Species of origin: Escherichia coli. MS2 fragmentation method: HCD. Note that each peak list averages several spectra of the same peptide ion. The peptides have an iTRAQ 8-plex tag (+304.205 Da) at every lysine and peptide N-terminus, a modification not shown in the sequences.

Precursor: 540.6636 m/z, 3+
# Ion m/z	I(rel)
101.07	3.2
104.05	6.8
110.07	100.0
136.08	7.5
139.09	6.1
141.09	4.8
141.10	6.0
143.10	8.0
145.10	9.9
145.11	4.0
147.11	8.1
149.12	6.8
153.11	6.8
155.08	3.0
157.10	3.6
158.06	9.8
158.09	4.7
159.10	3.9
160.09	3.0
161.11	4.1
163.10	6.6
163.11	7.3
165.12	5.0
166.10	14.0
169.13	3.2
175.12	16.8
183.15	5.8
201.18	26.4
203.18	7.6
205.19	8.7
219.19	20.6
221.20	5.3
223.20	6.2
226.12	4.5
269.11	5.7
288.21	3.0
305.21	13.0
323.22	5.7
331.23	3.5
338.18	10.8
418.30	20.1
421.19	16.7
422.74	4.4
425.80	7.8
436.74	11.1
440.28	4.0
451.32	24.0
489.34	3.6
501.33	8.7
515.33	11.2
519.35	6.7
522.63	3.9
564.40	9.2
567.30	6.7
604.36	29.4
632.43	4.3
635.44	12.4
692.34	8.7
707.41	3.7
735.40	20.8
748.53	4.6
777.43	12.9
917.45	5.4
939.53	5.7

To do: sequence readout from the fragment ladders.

The precursor's neutral mass is 1618.969 Da, given m/z 540.6636 and charge 3+.

y ions in order from the C-terminus, measured from water plus a proton (19.018):
y1 451.32: +432.30 = K(+304.21)
y2 564.40: +113.08 = L/I
y3 635.44: +71.04 = A
y4 748.53: +113.09 = L/I
Gap between the last y ion and the whole peptide (MH+): 871.45 = an unread stretch

b series, read from the N-terminus, beginning at a proton (1.007):
b1 418.30: +417.29 = L/I with the terminal +304.21
b2 489.34: +71.04 = A
b3 604.36: +115.02 = D
b4 735.40: +131.04 = M

Between the cleavages of b 735.40 and y 748.53, by the precursor mass: 137.05 = H

Result: IADMHIALK, 1618.969 Da (calculated). The steps do not tell L from I, so the letters chosen there are not shown by the ladders.

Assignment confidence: 99%
Fragment assignments: 451.32 (y1), 564.40 (y2), 635.44 (y3), 748.53 (y4), 418.30 (b1), 489.34 (b2), 604.36 (b3), 735.40 (b4), 436.74 (b5 2+), 707.41 (a4), 104.05 (imm M), 110.07 (imm H), 305.21 (intact tag)